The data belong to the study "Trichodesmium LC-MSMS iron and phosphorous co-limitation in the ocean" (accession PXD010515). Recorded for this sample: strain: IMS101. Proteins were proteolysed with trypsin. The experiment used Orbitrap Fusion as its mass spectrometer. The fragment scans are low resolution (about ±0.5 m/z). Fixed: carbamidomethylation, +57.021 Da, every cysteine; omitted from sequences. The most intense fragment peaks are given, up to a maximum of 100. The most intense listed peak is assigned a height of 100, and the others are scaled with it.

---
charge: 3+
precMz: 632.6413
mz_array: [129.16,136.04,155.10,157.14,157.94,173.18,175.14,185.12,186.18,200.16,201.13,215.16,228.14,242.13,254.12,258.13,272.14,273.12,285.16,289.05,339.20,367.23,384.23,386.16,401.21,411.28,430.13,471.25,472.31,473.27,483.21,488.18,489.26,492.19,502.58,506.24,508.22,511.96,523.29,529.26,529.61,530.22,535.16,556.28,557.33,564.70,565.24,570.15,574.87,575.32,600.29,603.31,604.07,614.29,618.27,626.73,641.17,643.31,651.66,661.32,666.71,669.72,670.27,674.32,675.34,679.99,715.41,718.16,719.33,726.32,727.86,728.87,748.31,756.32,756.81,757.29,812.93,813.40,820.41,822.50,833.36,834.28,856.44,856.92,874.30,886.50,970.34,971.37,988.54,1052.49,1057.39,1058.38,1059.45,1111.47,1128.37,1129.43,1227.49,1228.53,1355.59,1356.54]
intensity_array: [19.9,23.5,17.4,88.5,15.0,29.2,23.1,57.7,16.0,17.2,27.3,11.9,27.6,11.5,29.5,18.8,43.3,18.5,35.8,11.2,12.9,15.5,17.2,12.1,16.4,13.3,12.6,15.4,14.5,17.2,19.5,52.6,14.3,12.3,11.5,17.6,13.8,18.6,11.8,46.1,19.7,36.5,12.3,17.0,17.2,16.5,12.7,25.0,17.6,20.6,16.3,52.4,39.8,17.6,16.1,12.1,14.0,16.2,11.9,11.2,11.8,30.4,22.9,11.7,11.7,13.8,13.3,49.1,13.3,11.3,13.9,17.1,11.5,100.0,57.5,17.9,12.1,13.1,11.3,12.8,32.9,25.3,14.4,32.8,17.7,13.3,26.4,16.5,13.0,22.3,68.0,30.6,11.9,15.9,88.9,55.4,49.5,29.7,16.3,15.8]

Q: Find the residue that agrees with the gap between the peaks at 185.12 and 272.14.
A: The interval measures 87.02 and matches serine (S), residue mass 87.03.

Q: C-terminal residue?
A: R (arginine).

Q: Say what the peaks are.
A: y(1) 175.14 | y(3) 401.21 | y(3)++ 201.13 | y(4) 488.18 | y(5) 603.31 | y(6) 718.16 | y(7) 833.36 | y(8) 970.34 | y(9) 1057.39 | y(9)++ 529.26 | y(10) 1128.37 | y(10)++ 564.70 | y(11) 1227.49 | y(11)++ 614.29 | y(12) 1355.59 | y(13)++ 727.86 | y(14)++ 756.32 | y(15)++ 812.93 | y(16)++ 856.44 | b(2) 185.12 | b(3) 272.14 | b(15)++ 748.31 | b(3)-H2O 254.12 | b(4)-H2O 367.23 | a(2) 157.14 | b(6)-H2O or b(11)-H2O++ 523.29 | parent-H2O+++ 626.73 | y(4) isotope 489.26 | y(6) isotope 719.33 | y(8) isotope 971.37 | y(9) isotope 1058.38 | y(10) isotope 1129.43 | y(11) isotope 1228.53 | y(12) isotope 1356.54

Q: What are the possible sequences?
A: ALSLGVQVASHDDDSPER
ID confidence: 0.99

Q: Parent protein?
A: Phosphonate metabolism protein PhnM (Tery_5003, Q10V07), residues 219 to 236.

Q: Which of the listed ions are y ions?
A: y1, y3, y4, y5, y6, y7, y8, y9, y10, y11, y12, y13, y14, y15 and y16.

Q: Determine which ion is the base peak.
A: The signal at m/z 756.32 corresponds to y(14)++, namely the last 14 residues (GVQVASHDDDSPER), charge 2+.